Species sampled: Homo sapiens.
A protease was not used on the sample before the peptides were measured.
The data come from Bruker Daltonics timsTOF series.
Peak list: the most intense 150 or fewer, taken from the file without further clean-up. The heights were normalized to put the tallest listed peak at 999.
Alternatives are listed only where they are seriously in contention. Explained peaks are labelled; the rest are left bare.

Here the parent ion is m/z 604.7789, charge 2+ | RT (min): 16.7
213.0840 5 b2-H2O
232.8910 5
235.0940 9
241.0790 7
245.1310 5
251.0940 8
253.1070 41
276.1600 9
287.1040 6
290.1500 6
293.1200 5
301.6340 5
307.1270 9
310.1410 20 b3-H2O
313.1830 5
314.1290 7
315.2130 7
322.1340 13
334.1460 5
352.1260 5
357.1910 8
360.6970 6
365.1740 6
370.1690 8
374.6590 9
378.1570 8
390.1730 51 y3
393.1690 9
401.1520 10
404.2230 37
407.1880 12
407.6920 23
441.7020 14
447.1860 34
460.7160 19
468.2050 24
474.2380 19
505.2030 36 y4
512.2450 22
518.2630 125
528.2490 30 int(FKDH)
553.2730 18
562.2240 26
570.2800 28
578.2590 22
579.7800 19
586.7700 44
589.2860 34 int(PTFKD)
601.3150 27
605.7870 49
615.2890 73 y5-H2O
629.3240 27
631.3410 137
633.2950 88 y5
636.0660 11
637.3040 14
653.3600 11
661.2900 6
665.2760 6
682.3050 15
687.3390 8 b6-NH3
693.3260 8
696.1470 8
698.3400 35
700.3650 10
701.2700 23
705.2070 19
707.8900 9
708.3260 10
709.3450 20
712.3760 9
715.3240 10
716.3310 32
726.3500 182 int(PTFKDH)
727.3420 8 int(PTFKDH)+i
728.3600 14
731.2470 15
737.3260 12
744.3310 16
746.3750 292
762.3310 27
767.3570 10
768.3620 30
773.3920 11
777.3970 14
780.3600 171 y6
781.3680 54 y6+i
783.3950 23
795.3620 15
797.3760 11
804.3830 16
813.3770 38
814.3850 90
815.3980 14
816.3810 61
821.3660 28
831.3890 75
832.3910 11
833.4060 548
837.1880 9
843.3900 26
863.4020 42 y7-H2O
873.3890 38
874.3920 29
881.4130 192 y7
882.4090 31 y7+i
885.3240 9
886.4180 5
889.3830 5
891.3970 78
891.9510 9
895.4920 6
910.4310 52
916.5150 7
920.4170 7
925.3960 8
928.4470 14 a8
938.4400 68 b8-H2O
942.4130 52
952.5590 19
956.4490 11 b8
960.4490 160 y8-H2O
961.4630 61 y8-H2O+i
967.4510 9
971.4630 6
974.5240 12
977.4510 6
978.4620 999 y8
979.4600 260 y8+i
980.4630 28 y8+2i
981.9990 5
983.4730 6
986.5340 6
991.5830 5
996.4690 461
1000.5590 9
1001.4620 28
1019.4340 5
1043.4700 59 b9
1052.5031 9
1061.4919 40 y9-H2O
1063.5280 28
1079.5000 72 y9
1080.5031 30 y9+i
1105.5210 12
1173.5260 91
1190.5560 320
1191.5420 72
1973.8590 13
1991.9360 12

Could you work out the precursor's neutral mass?
Result 1207.543 Da; calc: (m/z − 1.00728) × 2.

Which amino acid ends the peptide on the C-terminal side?
Phenylalanine (F)

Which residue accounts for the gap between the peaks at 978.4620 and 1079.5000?
The two peaks differ by 101.0380; this matches threonine (T), residue mass 101.0477.

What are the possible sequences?
1. ETPTFKDHSF, probability 0.99

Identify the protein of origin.
Rho family-interacting cell polarization regulator 2 (RIPOR2, Q9Y4F9), residues 349 to 358.

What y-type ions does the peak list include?
y3, y4, y5, y6, y7, y8 and y9.

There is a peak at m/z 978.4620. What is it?
At m/z 978.4620: y8, corresponding to the last 8 residues (PTFKDHSF), charge 1+.